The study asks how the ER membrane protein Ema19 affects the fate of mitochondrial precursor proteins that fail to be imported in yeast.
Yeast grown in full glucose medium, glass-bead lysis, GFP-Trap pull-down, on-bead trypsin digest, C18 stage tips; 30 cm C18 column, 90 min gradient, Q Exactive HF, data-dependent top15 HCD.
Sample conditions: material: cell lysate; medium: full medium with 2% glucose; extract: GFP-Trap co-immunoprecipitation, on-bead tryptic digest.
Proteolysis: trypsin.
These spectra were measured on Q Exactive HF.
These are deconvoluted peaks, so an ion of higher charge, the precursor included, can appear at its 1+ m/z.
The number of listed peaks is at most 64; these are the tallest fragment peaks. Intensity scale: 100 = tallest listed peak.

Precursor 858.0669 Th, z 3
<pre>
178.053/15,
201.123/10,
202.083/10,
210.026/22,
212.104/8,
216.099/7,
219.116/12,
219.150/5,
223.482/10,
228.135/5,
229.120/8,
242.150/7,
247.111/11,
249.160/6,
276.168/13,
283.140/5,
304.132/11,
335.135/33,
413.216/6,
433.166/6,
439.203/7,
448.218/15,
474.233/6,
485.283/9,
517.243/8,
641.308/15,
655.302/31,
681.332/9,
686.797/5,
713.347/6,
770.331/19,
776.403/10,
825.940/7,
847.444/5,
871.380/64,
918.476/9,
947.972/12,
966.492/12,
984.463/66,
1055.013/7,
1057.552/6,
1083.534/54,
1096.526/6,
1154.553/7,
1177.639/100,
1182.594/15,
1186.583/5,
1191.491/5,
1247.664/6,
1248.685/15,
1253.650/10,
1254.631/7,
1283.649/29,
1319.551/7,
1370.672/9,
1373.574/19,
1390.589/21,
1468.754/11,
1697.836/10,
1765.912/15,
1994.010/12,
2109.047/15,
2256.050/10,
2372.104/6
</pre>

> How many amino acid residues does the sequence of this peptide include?
The peptide is 22 residues long.

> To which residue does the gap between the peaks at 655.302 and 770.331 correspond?
Subtraction gives 115.029, which matches the residue mass of aspartate (D) (115.027).

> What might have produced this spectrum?
NSDM(ox)DVEDRLQAVVLTDSYETR (confident, 99%)

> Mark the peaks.
y8 984.463
y7 871.380
y9 1083.534
y5 655.302
b12 1390.589
b12-NH3 1373.574
y6 770.331
y18 2109.047
y15 1765.912
y10 1182.594
y2 276.168
y16++ 947.972
y17 1994.010
b2 202.083
y19 2256.050
y11 1253.650
internal VE-CO 201.123
internal VE 229.120
b11 1319.551
y18++ 1055.013
y14++ 825.940
internal LQ 242.150
b10 1191.491
b12-H2O++ 686.797

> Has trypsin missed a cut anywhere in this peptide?
1, on the C-terminal side of R9.